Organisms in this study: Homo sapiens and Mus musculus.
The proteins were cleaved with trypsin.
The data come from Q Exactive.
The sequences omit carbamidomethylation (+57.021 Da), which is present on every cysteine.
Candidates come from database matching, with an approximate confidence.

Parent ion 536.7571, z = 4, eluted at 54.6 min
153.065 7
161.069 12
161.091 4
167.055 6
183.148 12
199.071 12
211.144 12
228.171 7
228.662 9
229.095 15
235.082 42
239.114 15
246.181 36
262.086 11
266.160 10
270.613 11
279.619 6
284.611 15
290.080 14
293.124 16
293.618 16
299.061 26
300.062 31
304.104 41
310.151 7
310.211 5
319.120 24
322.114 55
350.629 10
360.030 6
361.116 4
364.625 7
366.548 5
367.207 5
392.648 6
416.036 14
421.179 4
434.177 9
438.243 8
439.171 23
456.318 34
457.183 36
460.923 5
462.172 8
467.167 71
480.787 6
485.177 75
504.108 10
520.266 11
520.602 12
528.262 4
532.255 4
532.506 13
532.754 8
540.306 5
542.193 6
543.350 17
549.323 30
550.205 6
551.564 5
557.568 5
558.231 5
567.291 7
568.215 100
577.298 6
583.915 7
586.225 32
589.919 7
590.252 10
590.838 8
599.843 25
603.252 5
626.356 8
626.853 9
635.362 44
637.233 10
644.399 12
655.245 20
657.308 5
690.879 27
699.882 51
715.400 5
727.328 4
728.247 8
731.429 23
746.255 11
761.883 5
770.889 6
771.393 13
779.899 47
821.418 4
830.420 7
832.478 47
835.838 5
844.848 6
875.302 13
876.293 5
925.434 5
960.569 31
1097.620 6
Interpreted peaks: {"246.181": "y2", "456.318": "y4", "228.662": "y4²⁺", "543.350": "y5", "644.399": "y6", "731.429": "y7", "832.478": "y8", "960.569": "y9", "480.787": "y9²⁺", "1097.620": "y10", "549.323": "y10²⁺", "366.548": "y10³⁺", "599.843": "y11²⁺", "635.362": "y12²⁺", "699.882": "y13²⁺", "779.899": "y14²⁺", "520.266": "y14³⁺", "830.420": "y15²⁺", "235.082": "b2", "322.114": "b3", "485.177": "b4", "586.225": "b5", "293.618": "b5²⁺", "746.255": "b6", "875.302": "b7", "844.848": "b15²⁺", "228.171": "y2-H2O", "590.838": "y11-H2O²⁺", "626.356": "y12-H2O²⁺", "626.853": "y12-NH3²⁺", "690.879": "y13-H2O²⁺", "770.889": "y14-H2O²⁺", "771.393": "y14-NH3²⁺", "821.418": "y15-H2O²⁺", "304.104": "b3-H2O", "467.167": "b4-H2O", "568.215": "b5-H2O", "284.611": "b5-H2O²⁺", "728.247": "b6-H2O", "364.625": "b6-H2O²⁺", "835.838": "b15-H2O²⁺", "457.183": "a4", "558.231": "a5", "532.255": "parent-H2O⁴⁺", "532.506": "parent-NH3⁴⁺", "183.148": "int(PI-CO)", "211.144": "int(PI)", "239.114": "int(TH)", "262.086": "int(TC)", "266.160": "int(HK)", "290.080": "int(CE)", "310.151": "int(ATH)", "310.211": "int(PIV)", "361.116": "int(CEA)", "367.207": "int(THK)", "438.243": "int(ATHK)", "520.602": "y14³⁺+i", "532.754": "parent-NH3⁴⁺+i"}
Candidates: {"HN(-nh3)SYTCEATHKTSTSPIVK": 0.75}
Precursor neutral mass: 2142.999 Da